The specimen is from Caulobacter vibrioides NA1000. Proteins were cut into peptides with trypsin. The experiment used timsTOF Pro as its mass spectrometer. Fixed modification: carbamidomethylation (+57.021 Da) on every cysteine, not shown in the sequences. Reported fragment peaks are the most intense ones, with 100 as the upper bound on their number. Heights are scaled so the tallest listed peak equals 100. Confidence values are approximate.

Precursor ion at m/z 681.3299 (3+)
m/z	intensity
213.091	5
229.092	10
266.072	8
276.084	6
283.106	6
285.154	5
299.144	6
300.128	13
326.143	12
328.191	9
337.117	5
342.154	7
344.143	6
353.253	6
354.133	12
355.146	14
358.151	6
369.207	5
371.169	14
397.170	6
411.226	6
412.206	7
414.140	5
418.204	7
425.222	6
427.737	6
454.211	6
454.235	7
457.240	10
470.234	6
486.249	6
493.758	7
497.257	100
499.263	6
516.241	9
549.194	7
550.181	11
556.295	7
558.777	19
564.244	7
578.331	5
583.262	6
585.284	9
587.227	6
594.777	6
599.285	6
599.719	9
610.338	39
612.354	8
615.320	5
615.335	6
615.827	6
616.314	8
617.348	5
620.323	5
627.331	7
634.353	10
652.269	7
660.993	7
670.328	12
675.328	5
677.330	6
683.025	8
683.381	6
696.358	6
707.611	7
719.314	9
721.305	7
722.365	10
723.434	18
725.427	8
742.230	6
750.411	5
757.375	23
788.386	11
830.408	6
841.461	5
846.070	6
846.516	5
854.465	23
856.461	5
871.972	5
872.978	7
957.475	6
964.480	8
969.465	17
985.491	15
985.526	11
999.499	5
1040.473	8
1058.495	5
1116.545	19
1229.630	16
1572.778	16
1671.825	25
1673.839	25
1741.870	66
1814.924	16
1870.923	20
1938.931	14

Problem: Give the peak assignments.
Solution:
| m/z | ion |
|---|---|
| 497.26 | y5 |
| 610.34 | y6 |
| 723.43 | y7 |
| 854.47 | y8 |
| 427.74 | y8++ |
| 985.49 | y9 |
| 1116.55 | y10 |
| 558.78 | y10++ |
| 1229.63 | y11 |
| 615.32 | y11++ |
| 722.37 | y13++ |
| 1572.78 | y14 |
| 1671.83 | y15 |
| 1870.92 | y18 |
| 964.48 | y19++ |
| 229.09 | b3 |
| 300.13 | b4 |
| 371.17 | b5 |
| 470.23 | b6 |
| 599.29 | b7 |
| 283.11 | b4-NH3 |
| 1040.47 | b11-NH3 |
| 675.33 | p-H2O+++ |
| 344.14 | internal VED |
| 615.83 | y11++ isotope |

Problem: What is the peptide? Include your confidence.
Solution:
- NGGAAVEDVIMMMILGAHGR, strong, 90%

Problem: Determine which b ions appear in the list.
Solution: b3, b4, b5, b6 and b7.

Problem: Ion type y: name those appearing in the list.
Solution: y5, y6, y7, y8, y9, y10, y11, y13, y14, y15, y18 and y19.